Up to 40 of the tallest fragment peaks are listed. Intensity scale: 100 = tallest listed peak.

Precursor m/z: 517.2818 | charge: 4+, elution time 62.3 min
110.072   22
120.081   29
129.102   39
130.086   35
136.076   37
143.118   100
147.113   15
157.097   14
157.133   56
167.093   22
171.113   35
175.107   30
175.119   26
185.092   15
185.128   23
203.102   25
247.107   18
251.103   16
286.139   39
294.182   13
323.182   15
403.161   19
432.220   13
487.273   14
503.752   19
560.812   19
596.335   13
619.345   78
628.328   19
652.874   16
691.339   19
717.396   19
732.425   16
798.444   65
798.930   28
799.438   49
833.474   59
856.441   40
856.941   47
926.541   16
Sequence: LAGLDYELAH[Carbamidomethyl]KPGLVAGER, probable, 85%
Calculated mass: 2065.0956 Da
Explained intensity: 44%
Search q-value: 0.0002
Protein: Signal peptide, CUB and EGF-like domain-containing protein 3 (SCUBE3, Q8IX30)
Location: 600-618
Organism: Homo sapiens
Peak labels:
  110.072 imm. H
  136.076 imm. Y
  157.133 a2
  175.119 y1
  185.128 b2
  286.139 int(GLD)
  432.220 y4
  560.812 y10++
  596.335 y11++
  652.874 y12++
  717.396 y13++
  798.444 y8
  798.930 y14++
  799.438 y14++ isotope
  856.441 y15++
  856.941 y15++ isotope
  926.541 y9

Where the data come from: The sample analysed here came from Homo sapiens. Sample conditions: strain: LN308 glioblastoma cell line; material: conditioned medium (secretome); medium: serum-free DMEM; extract: ethanol-precipitated proteins, tryptic digest. The enzyme used for digestion was trypsin. Instrument: Q Exactive; fragmentation: HCD.